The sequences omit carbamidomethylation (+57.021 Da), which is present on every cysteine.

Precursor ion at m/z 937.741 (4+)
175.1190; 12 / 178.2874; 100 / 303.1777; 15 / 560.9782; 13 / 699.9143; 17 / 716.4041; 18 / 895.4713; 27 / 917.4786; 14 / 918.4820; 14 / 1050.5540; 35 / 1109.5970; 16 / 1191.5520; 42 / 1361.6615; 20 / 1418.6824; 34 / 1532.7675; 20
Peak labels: 175.1190 (y1 +R), 303.1777 (y2 +Q), 716.4041 (y7), 917.4786 (y9 +NS), 1191.5520 (y11 +CN), 1361.6615 (y13 +GI), 1418.6824 (y14 +G), 699.9143 (b13^2), 895.4713 (b17^2), 1050.5540 (b21-H2O^2), 918.4820 (y9 13C)
ID: ALKPLGREPHSVIGSSCIGASVIGGICNNSGGSLVQR, fairly high
Mods: only the fixed ones; Molecular formula: C157H267N51O51S2; Matched intensity: 62%; Cleavages seen: 9 of 36; Protein: Quinone-dependent D-lactate dehydrogenase (dld, P06149); Organism: Escherichia coli; Residues the ladder does not order: A1-I13, G14-C17, I18-I23, G25-I26, C27-N28, N29-S30, G31-V35

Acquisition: Sample: Escherichia coli. Conditions of this sample: run type: fraction series; strain: K12; material: affinity pull-down eluate from cell lysate; genotype: SPA-tagged nusG; treatment: anti-FLAG pull-down, bait NusG; extract: sulfo-SDA crosslinked tryptic peptides, peptide size exclusion fraction; fraction: SEC fraction 06. Cleaved with trypsin. These spectra were measured on Orbitrap Fusion Lumos.